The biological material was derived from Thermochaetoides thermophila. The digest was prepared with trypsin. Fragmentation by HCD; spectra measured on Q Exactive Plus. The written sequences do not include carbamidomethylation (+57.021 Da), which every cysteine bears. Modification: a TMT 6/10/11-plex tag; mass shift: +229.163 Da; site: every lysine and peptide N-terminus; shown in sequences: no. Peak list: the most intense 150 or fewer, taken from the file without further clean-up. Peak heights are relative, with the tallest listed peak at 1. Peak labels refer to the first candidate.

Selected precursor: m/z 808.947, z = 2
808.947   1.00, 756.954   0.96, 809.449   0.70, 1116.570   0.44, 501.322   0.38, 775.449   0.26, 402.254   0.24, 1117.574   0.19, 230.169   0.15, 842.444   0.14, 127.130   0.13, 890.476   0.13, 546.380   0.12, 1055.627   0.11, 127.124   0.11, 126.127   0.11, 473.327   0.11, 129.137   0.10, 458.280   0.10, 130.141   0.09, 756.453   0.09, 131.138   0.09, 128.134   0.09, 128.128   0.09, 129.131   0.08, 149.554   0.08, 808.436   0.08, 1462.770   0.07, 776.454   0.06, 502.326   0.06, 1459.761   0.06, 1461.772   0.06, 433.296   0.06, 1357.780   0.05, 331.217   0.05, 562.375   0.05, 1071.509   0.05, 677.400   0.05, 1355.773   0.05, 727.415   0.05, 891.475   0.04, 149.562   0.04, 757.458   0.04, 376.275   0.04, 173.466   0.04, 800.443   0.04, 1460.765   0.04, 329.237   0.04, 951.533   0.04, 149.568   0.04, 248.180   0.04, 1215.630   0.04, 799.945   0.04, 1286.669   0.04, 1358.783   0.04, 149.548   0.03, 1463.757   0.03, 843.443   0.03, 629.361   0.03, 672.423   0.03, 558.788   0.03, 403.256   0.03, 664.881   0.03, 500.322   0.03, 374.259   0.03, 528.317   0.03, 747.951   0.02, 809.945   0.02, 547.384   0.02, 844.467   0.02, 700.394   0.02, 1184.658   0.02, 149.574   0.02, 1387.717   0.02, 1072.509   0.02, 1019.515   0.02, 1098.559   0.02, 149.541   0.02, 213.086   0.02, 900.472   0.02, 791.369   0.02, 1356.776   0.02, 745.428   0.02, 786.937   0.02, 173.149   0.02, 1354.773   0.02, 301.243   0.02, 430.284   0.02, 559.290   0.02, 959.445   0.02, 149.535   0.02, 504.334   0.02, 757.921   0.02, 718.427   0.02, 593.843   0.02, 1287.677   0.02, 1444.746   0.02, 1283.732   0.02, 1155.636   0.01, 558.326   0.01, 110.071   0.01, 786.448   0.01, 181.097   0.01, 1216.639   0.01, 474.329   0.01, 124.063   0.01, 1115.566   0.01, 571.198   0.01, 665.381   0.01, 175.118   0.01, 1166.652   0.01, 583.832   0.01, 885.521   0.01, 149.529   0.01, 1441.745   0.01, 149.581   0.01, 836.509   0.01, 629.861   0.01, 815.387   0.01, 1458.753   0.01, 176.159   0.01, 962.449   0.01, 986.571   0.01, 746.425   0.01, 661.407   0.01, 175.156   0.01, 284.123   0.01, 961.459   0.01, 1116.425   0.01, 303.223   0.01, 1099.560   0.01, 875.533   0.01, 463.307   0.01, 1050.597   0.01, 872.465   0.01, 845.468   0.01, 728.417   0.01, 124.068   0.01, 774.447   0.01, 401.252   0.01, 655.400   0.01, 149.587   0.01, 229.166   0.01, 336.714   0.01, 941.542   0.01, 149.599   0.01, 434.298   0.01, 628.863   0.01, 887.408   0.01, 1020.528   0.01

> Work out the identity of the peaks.
- 376.28: y1
- 433.30: y2
- 546.38: y3
- 661.41: y4
- 718.43: y5
- 775.45: y6
- 890.48: y7
- 1019.52: y8
- 1116.57: y9
- 558.79: y9++
- 1215.63: y10
- 1286.67: y11
- 331.22: b1
- 402.25: b2
- 501.32: b3
- 727.42: b5
- 842.44: b6
- 1071.51: b9
- 872.47: y7-H2O
- 1098.56: y9-H2O
- 303.22: a1
- 374.26: a2
- 473.33: a3
- 799.95: p-H2O++
- 808.95: p++
- 571.20: internal PEN[+0.9840]GGD
- 230.17: tag ion
- 126.13: reporter
- 127.12: reporter
- 127.13: reporter
- 128.13: reporter
- 128.13: reporter
- 129.13: reporter
- 129.14: reporter
- 130.14: reporter
- 131.14: reporter
- 403.26: b2 M+1
- 434.30: y2 M+1
- 474.33: a3 M+1
- 502.33: b3 M+1
- 547.38: y3 M+1
- 559.29: y9++ M+1
- 728.42: b5 M+1
- 776.45: y6 M+1
- 800.44: p-H2O++ M+1
- 809.45: p++ M+1
- 809.95: p++ M+2
- 843.44: b6 M+1
- 891.48: y7 M+1
- 1072.51: b9 M+1
- 1099.56: y9-H2O M+1
- 1117.57: y9 M+1
- 1216.64: y10 M+1
- 1287.68: y11 M+1

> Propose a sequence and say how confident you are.
TAVPEN[+0.9840]GGDIGK
Reliability: high

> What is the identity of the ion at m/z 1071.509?
That's b9 at m/z 1071.509, in other words the first 9 residues (TAVPENGGD), charge 1+.

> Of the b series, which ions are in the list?
b1, b2, b3, b5, b6 and b9.